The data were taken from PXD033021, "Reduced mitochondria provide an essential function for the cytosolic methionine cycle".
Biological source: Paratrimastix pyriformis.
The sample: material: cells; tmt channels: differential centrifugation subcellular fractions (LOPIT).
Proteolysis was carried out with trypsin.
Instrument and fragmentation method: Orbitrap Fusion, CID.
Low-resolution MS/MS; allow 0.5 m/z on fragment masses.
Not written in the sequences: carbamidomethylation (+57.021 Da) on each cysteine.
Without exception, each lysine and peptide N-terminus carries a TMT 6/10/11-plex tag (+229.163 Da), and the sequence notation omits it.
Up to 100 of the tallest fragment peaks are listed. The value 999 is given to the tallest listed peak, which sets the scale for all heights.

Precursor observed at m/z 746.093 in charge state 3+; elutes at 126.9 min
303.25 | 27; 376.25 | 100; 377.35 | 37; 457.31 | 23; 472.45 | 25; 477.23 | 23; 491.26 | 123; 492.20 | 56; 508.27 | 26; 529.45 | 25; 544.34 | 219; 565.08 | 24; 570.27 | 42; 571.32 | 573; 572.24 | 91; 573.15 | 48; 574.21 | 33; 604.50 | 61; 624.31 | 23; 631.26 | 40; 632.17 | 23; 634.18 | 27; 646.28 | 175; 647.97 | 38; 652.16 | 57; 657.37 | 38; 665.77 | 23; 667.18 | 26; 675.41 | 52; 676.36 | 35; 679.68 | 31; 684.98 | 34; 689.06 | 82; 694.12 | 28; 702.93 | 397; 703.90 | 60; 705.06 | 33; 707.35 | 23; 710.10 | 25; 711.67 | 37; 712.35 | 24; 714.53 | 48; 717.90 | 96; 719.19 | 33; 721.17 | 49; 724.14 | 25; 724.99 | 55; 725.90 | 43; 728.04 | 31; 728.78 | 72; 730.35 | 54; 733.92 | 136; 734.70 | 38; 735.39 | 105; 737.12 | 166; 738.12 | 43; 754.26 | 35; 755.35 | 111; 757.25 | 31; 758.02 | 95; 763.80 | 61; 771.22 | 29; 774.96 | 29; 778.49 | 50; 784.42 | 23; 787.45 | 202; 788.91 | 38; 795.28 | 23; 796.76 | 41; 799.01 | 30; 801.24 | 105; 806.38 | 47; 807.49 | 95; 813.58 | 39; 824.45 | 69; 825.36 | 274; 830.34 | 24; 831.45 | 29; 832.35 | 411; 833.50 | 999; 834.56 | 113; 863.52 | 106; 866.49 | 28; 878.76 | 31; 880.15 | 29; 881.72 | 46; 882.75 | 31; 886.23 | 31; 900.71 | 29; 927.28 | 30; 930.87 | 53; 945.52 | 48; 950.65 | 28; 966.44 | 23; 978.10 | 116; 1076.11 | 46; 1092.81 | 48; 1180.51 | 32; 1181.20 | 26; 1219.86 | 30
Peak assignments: 376.25 y1 | 491.26 y10+++ | 571.32 b3 | 572.24 b3 isotope | 646.28 b9++ | 702.93 b10++ | 735.39 y4 | 832.35 y5 | 833.50 y12++ | 945.52 y6
Proposed sequence: LLDPPLHEFLPTEEK
Est. probability: 0.99
Lower-ranked matches: -
Formula: C99[13C]8H168N20[15N]2O29
Theoretical neutral mass: 2235.2557 Da
Intensity explained: 39%
Bond coverage: 6 of 14
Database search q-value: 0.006
Order taken from the database: L1-D3, L6-F9, T12-E14